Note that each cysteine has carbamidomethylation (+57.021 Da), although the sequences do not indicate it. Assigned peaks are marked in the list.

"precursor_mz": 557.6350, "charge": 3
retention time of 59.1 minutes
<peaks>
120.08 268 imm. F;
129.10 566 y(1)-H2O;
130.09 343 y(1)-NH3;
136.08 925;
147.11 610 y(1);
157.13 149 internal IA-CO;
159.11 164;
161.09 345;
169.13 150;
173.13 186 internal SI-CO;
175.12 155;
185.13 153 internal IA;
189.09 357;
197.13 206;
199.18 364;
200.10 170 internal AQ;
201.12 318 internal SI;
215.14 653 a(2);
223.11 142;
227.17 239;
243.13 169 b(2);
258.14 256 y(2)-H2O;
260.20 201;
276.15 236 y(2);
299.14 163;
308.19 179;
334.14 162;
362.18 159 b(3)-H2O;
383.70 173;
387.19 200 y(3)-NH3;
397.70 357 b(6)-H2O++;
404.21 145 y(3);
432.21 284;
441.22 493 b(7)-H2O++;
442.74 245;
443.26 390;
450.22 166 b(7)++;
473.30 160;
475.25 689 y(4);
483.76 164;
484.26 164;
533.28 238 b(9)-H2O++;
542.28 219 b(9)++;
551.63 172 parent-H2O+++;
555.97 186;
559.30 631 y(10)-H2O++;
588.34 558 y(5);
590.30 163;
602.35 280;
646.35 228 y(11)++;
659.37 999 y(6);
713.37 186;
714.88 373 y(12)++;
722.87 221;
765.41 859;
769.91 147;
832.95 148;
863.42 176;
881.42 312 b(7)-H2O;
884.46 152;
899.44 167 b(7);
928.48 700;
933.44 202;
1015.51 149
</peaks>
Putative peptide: ELHRFESIAIAQEK (confidence 99%)
Formula: C74H119N21O23; Calculated monoisotopic mass: 1669.8788 Da; Intensity explained: 53%; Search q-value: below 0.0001; Taxon: Mus musculus

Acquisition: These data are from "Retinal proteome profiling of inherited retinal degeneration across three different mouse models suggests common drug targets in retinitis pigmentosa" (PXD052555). Organism(s): Mus musculus. The sample: material: retina; genotype: wild type; health: healthy; time: postnatal day 38; setting: dark rearing to postnatal day 28, then cyclic light rearing for 9 days; sex: female. Proteolytic enzyme: trypsin. Note that the data were acquired on Q Exactive with HCD fragmentation.